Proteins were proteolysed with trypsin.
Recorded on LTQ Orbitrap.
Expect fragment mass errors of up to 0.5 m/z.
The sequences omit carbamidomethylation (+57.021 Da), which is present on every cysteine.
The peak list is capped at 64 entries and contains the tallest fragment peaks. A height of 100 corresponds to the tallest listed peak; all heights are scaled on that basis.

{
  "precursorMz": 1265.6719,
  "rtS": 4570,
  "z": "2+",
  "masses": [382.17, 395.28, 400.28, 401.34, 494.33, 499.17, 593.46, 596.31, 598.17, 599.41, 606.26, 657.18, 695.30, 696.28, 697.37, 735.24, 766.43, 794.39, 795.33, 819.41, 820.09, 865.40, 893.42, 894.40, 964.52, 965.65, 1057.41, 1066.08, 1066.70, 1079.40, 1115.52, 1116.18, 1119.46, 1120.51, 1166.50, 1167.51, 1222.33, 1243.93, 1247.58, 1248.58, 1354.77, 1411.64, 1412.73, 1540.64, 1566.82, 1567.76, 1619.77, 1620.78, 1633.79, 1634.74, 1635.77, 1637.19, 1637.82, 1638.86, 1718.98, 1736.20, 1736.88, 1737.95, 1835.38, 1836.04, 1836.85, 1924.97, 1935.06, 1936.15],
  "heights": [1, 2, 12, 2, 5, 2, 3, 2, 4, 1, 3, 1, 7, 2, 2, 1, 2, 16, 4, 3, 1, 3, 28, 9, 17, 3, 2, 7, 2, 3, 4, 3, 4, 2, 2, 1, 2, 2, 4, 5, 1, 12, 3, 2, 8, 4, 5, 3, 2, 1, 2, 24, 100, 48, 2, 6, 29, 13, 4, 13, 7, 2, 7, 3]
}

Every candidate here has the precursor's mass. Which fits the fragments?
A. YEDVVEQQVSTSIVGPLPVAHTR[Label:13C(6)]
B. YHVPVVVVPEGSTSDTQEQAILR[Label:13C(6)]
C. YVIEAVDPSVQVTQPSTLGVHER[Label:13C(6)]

YHVPVVVVPEGSTSDTQEQAILR[Label:13C(6)], candidate B.

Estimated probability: 0.99
Fragment matches:
ion	m/z
b3-H2O	382.17
b3	400.28
b3 iso1	401.34
b5	596.31
y5	606.26
b6	695.30
b6 iso1	696.28
a7	766.43
b7	794.39
b7 iso1	795.33
y15 2+	819.41
a8	865.40
b8	893.42
b8 iso1	894.40
y8	964.52
y8 iso1	965.65
y20 2+	1066.08
y9	1079.40
y21 2+	1115.52
b10	1119.46
b10 iso1	1120.51
y10	1166.50
y10 iso1	1167.51
y13	1411.64
y13 iso1	1412.73
b15	1566.82
b15 iso1	1567.76
y15-H2O	1619.77
y15	1637.82
y15 iso1	1638.86
y16-H2O	1718.98
y16	1736.88
y16 iso1	1737.95
y17	1836.04
y17 iso1	1836.85
b18	1924.97
y18	1935.06
y18 iso1	1936.15